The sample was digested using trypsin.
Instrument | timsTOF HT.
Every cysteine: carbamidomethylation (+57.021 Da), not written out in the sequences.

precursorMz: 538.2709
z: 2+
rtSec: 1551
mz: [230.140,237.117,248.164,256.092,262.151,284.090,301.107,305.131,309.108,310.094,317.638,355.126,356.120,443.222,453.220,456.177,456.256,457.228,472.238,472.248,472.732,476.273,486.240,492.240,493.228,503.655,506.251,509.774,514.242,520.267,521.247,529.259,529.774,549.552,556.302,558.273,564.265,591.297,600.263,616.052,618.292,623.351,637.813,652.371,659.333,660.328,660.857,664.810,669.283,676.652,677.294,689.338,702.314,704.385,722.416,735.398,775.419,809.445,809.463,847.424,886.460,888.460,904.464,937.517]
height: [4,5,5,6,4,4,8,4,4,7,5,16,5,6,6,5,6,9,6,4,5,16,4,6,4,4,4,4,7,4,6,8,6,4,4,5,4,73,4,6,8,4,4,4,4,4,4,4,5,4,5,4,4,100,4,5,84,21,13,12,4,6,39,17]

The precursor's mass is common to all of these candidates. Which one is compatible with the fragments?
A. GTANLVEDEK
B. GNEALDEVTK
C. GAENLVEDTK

Answer B: GNEALDEVTK. Matching b and y ions: 1 for A, 7 for B and 4 for C.

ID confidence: 99%
Peaks accounted for: y6 (704.385), y7 (775.419), y5 (591.297), y8 (904.464), b4-NH3 (355.126), y4 (476.273), internal LDEV (457.228), p-H2O^2 (529.259), y2 (248.164), b6 (600.263), b3-NH3 (284.090), y8-H2O (886.460)